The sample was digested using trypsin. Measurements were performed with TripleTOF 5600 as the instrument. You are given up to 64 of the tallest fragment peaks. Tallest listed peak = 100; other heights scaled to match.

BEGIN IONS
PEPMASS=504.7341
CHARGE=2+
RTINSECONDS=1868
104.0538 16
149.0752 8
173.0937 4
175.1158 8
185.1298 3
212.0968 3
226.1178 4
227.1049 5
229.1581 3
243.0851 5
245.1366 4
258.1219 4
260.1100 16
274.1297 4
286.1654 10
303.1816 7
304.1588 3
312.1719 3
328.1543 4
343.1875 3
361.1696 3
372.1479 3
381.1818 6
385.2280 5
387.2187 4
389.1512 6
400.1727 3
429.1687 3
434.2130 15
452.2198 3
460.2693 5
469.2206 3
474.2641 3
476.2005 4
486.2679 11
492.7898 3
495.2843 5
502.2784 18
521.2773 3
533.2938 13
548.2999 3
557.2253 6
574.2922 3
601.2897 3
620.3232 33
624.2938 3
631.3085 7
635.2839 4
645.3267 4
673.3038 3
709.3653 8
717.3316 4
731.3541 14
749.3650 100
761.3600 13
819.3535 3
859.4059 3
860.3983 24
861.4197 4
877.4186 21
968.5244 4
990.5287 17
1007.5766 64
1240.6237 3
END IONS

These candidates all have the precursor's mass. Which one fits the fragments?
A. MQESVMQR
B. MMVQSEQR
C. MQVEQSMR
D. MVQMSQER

A

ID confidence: very high, 99%
Ions assigned: 749.3650 [y6], 620.3232 [y5], 860.3983 [y7-NH3], 877.4186 [y7], 104.0538 [Imm-M], 260.1100 [b2], 434.2130 [y3], 731.3541 [y6-H2O], 533.2938 [y4], 175.1158 [y1], 303.1816 [y2], 389.1512 [b3], 243.0851 [b2-NH3], 859.4059 [y7-H2O]